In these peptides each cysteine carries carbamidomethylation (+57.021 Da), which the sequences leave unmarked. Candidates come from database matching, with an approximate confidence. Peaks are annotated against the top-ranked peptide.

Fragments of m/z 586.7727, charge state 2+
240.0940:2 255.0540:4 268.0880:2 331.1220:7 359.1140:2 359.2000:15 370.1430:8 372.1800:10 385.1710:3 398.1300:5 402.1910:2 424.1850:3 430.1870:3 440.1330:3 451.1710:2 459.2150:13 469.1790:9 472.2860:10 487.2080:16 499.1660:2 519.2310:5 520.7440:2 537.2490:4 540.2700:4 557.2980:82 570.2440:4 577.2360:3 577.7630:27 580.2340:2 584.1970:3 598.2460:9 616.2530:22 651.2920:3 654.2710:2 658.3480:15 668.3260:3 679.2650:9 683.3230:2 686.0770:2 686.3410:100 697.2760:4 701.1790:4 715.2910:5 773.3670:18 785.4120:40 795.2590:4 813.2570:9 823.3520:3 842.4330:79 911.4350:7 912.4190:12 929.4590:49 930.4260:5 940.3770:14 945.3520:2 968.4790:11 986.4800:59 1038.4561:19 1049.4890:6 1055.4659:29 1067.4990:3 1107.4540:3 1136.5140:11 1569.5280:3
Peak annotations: b4 = 331.12, a6 = 459.22, b6 = 487.21, y11-NH3²⁺ = 520.74, y5-NH3 = 540.27, y5 = 557.30, parent-H2O²⁺ = 577.76, b7-H2O = 598.25, b7 = 616.25, y6-H2O = 668.33, y6 = 686.34, y7 = 785.41, y8 = 842.43, y9 = 929.46, y10-H2O = 968.48, y10 = 986.48
Candidates, best first: {"DAGSGVEPGVER": "near certain"}
Mods: none | Theoretical neutral mass: 1171.5469 Da | Bonds covered: 6 of 11 | Protein match: Uncharacterized protein (PDIGIT_LOCUS951, A0A9W4XDK4) | Location: 69-80 | Cleavage: one end was not made by the enzyme | Order not shown by the fragments: D1-A2, P8-R12

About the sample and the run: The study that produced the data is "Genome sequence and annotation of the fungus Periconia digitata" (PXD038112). The sample comes from Periconia digitata. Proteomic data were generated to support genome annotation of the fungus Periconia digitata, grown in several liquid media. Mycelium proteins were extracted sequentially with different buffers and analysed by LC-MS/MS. Sample details: strain: Y3 (CNCM I-4278); material: mycelium. Digestion protease: trypsin. The instrument was timsTOF Pro.